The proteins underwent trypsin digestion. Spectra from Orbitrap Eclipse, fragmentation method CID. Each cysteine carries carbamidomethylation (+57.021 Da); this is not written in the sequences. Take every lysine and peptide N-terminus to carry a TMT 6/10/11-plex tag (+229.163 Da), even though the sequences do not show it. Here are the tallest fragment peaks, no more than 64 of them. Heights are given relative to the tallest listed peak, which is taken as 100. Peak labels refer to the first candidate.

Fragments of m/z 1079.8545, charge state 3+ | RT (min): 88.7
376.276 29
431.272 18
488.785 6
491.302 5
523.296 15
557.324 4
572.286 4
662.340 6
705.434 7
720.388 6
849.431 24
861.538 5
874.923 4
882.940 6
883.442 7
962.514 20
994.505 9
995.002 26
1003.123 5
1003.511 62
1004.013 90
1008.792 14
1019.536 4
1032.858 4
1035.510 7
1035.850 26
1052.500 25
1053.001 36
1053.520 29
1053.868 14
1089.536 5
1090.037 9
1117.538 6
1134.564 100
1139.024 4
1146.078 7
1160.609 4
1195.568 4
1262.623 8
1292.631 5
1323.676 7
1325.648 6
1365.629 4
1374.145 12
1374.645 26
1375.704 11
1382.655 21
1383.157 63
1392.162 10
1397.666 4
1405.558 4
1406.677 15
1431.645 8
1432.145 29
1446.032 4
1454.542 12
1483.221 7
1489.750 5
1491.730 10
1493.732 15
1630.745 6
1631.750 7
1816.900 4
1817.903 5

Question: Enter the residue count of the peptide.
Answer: The peptide has 24 residues.

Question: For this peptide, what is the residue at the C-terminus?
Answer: K (lysine).

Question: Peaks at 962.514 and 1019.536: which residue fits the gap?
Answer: A gap of 57.022 fits glycine (G), residue mass 57.021.

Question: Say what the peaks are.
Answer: y1 376.276 | y2 491.302 | y4 705.434 | y5 861.538 | y5^2 431.272 | y6^2 488.785 | y7^2 572.286 | y16^2 1052.500 | b3 557.324 | b4 720.388 | b5 849.431 | b6 962.514 | b7 1019.536 | b8 1134.564 | b10 1262.623 | b11 1375.704 | b12 1489.750 | b15 1816.900 | b23^2 1431.645 | y7-98^2 523.296 | y8-98 1160.609 | y9-98 1323.676 | y9-98^2 662.340 | y13-98^2 882.940 | y16-98^2 1003.511 | y18-98^2 1089.536 | y19-98^2 1146.078 | b8-17 1117.538 | b23-98^2 1382.655 | y13-98^2 M+1 883.442 | y16-98^2 M+1 1004.013 | y16^2 M+1 1053.001 | y18-98^2 M+1 1090.037 | b23-98^2 M+1 1383.157 | b15 M+1 1817.903

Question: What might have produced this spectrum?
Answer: VNNYEIGDGAINNNVYDS[Phospho]DRTIDK
Match probability: 99%

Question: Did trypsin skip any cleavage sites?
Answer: Yes, 1; the enzyme did not cut after R20.